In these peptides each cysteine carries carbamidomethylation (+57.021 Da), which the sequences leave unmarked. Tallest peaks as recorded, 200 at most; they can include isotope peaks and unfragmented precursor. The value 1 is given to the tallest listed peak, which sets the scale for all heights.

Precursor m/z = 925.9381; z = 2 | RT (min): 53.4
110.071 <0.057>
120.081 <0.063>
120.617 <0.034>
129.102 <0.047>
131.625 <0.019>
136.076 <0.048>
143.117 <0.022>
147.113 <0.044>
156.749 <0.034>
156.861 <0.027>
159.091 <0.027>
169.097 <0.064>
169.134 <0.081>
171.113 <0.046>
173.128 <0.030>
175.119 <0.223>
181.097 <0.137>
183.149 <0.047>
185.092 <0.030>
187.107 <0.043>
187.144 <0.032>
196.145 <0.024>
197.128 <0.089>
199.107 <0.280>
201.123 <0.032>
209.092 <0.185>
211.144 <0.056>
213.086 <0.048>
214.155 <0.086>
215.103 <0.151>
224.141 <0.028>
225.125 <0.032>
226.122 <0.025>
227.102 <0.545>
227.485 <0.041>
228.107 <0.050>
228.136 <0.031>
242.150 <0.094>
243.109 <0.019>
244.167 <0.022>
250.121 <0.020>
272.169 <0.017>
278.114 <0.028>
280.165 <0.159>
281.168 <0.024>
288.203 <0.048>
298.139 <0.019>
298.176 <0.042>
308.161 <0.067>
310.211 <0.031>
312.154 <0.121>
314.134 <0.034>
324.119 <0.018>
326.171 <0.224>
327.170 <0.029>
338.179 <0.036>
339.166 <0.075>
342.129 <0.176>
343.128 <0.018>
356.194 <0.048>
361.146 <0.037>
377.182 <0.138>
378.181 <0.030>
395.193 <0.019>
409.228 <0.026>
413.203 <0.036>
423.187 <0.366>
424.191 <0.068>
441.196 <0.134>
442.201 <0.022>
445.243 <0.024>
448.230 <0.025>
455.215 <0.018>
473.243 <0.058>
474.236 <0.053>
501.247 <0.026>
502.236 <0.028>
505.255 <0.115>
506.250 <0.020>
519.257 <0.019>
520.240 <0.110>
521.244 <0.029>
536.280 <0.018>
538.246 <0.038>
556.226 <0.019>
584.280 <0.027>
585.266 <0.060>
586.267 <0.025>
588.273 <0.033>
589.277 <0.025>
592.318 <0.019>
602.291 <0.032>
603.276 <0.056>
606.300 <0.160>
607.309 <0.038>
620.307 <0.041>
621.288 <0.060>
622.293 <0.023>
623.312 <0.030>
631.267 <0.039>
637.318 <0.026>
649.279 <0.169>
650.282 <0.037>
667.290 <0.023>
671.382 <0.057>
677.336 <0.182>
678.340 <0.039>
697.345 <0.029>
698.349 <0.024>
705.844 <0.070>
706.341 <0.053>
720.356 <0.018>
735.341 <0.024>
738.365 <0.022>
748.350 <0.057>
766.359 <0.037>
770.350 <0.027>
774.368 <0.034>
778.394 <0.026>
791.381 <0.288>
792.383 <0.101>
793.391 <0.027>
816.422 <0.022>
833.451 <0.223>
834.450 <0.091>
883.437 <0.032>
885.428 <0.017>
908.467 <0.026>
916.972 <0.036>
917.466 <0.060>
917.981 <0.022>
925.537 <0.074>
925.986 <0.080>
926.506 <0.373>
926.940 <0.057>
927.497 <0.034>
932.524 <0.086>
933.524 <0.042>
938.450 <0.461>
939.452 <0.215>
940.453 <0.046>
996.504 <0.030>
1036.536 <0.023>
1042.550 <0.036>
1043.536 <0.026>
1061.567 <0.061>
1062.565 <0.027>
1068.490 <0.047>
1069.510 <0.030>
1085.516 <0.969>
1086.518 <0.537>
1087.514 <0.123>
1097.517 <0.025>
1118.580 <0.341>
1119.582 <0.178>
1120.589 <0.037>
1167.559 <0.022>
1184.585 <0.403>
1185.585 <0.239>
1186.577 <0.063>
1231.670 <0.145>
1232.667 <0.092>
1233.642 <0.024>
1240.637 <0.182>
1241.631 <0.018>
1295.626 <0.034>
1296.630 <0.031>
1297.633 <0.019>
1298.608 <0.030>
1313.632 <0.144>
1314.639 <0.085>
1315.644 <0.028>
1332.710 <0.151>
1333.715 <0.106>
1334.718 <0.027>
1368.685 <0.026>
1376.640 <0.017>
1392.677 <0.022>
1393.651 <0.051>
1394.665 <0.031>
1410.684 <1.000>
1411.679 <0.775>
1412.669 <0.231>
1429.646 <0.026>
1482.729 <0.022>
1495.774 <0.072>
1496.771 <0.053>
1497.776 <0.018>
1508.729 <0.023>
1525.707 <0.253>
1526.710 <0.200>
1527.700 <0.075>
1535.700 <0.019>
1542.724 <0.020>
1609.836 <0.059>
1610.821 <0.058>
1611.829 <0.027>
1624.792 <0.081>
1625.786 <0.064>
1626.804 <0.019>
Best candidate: EPVDPEVFFNATGCLR
Reliability: high, 99%
Mods: only the fixed ones
Calculated mass: 1849.8669 Da
Error: -2.8 ppm
Cleavages seen: 14 of 15
Protein: Plakophilin-1 (PKP1, Q28161)
Position in protein: 397-412
Order taken from the database: E1-P2
Interpreted peaks:
120.081	imm(F)
169.134	int PV-28
175.119	y1
185.092	int DP-28
187.107	int VD-28
197.128	int PV
199.107	a2
209.092	b2-18
213.086	int DP
215.103	int VD
227.102	b2
228.107	b2 iso1
288.203	y2
298.176	a3
308.161	b3-18
312.154	int PVD
324.119	int DPE-18
326.171	b3
342.129	int DPE
413.203	a4
423.187	b4-18
424.191	b4-18 iso1
441.196	b4
442.201	b4 iso1
448.230	y3
505.255	y4
520.240	b5-18
521.244	b5-18 iso1
538.246	b5
584.280	y10-17^2
606.300	y5
607.309	y5 iso1
620.307	int PEVFF
637.318	int PVDPEV
649.279	b6-18
650.282	b6-18 iso1
667.290	b6
677.336	y6
678.340	y6 iso1
705.844	y12^2
706.341	y12^2 iso1
738.365	a7
748.350	b7-18
766.359	b7
791.381	y7
792.383	y7 iso1
793.391	y7 iso2
938.450	y8
939.452	y8 iso1
940.453	y8 iso2
1068.490	y9-17
1085.516	y9
1086.518	y9 iso1
1087.514	y9 iso2
1167.559	y10-17
1184.585	y10
1185.585	y10 iso1
1295.626	y11-18
1296.630	y11-18 iso1
1297.633	y11-18 iso2
1313.632	y11
1314.639	y11 iso1
1315.644	y11 iso2
1392.677	y12-18
1393.651	y12-17
1394.665	y12-17 iso1
1410.684	y12
1411.679	y12 iso1
1525.707	y13
1526.710	y13 iso1
1624.792	y14
1625.786	y14 iso1
1626.804	y14 iso2

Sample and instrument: This one is from Bos taurus. Experimental condition: strain: Holstein; material: rumen epithelium. The proteins were cleaved with trypsin. Recorded with HCD fragmentation (instrument: Q Exactive HF).